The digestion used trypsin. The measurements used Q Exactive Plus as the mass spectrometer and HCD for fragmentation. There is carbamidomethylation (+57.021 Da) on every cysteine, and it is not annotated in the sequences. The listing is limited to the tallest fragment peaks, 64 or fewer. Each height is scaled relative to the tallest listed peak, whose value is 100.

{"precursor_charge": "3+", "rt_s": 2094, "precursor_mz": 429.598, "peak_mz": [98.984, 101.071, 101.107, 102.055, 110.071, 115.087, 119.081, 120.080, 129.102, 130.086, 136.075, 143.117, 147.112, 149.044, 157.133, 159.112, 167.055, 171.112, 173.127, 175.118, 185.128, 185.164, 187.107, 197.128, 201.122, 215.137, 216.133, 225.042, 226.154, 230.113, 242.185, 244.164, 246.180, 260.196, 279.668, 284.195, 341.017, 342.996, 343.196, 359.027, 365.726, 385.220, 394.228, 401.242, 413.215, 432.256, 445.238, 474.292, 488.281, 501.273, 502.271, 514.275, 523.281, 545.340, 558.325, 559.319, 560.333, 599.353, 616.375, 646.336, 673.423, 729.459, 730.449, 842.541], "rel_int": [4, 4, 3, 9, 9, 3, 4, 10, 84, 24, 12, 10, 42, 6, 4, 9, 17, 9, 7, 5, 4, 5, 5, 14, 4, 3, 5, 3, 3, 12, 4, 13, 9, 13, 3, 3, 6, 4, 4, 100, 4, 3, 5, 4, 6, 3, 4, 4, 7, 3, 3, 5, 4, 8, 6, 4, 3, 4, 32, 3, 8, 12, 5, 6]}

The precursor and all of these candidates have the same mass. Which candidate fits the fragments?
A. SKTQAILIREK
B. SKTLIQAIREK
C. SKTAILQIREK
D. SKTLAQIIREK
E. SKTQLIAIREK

Select E (SKTQLIAIREK). b and y ions matched in the spectrum: 6 for A, 5 for B, 4 for C, 4 for D and 10 for E.

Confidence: 0.99
Ion assignments: imm. Q (101.07); imm. K (101.11); imm. E (102.06); y1-H2O+ (129.10); y1-NH3+ (130.09); y1+ (147.11); b2+ (216.13); b5++ (279.67); int. TQL (343.20); y3+ (432.26); b4+ (445.24); y4+ (545.34); b5+ (558.33); y5-NH3+ (599.35); y5+ (616.38); y6+ (729.46); y7+ (842.54)